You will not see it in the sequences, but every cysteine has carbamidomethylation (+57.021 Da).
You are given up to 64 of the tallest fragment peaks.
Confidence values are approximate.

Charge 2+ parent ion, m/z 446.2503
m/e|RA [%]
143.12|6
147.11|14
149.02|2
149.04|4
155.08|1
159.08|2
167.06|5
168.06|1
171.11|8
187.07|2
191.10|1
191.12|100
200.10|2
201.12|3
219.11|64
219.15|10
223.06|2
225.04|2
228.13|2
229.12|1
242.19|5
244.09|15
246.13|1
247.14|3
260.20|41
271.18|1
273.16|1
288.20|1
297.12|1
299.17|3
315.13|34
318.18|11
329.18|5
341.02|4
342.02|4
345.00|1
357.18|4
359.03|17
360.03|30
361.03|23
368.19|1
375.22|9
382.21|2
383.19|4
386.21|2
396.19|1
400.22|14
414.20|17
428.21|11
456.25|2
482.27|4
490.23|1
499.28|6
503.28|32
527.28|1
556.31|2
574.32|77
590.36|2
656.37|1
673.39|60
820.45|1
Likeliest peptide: AFVAGADIK
How sure: 0.99
Formula: C41H66N10O12
Calculated monoisotopic mass: 890.4862 Da
Share of listed intensity explained: 74%
Cleavages seen: 7 of 8
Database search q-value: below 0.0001
Peak assignments: y1 147.11 | y2 260.20 | y3 375.22 | y5 503.28 | y6 574.32 | y7 673.39 | y8 820.45 | b2 219.11 | b3 318.18 | y2-H2O 242.19 | y6-H2O 556.31 | a2 191.12 | int. VA-CO 143.12 | int. AD-CO 159.08 | int. VA 171.11 | int. AD 187.07 | int. AGA 200.10 | int. DI-CO 201.12 | int. FV-CO 219.15 | int. VAG 228.13 | int. DI 229.12 | int. GAD 244.09 | int. FV 247.14 | int. VAGA 299.17 | int. AGAD 315.13 | int. GADI 357.18

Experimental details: Sample details: organism: Bdellovibrio bacteriovorus; material: cells; extract: whole cell extract; method: Q Exactive, HCD, 120 min gradient. Protein digestion was performed with trypsin. Fragmentation was done with HCD.